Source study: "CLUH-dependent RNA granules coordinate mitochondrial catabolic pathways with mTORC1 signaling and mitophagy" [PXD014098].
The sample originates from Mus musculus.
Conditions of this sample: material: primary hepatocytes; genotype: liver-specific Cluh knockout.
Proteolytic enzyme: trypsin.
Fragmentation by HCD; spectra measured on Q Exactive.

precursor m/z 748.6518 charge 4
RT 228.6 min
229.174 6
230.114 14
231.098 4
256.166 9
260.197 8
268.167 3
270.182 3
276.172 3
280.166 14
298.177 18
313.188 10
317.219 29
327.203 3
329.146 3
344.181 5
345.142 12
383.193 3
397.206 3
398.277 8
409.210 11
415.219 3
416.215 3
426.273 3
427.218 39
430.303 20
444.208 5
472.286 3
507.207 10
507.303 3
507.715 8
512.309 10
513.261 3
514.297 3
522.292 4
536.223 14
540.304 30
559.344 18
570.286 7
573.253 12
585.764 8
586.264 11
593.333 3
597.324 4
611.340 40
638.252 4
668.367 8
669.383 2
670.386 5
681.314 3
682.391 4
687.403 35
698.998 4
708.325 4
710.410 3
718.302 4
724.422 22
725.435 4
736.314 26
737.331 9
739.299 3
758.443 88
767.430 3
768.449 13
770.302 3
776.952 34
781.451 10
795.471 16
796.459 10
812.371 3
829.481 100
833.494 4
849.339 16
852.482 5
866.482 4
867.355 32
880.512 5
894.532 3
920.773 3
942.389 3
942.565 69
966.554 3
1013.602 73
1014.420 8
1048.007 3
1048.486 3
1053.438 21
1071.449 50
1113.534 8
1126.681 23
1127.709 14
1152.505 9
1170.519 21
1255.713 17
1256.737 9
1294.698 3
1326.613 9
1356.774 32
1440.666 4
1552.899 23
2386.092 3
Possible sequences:
1. TQDVEYMFGVVGIPVTEIALAAQELGIK (0.99)
Formula: C136H219N31O42S
Bond coverage: 22 of 27
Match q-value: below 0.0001
Neutral mass: 2990.578 Da
Order taken from the database: T1-Q2, V11-G12, P14-V15, T16-E17, I27-K28
Peak identities: y2 = 260.197, y3 = 317.219, y4 = 430.303, y5 = 559.344, y6 = 687.403, y7 = 758.443, y8 = 829.481, y9 = 942.565, y10 = 1013.602, y10²⁺ = 507.303, y11 = 1126.681, y13 = 1356.774, y15 = 1552.899, y15²⁺ = 776.952, y16²⁺ = 833.494, b2 = 230.114, b3 = 345.142, b4 = 444.208, b5 = 573.253, b6 = 736.314, b7 = 867.355, b8 = 1014.420, b9 = 1071.449, b10 = 1170.519, b12 = 1326.613, y6-NH3 = 670.386, y15-NH3²⁺ = 768.449, b6-H2O = 718.302, b7-H2O = 849.339, b9-H2O = 1053.438, b10-H2O = 1152.505, a4 = 416.215, a6 = 708.325, internal TE = 231.098, internal GVV = 256.166, internal GIP = 268.167, internal VGI = 270.182, internal PVT-H2O = 280.166, internal PVT = 298.177, internal GVVG = 313.188, internal ALAA = 327.203, internal AQE = 329.146, internal TEI = 344.181, internal TEIA = 415.219, internal PVTE = 427.218, internal DVEY = 507.207, internal PVTEI = 540.304, internal PVTEIA = 611.340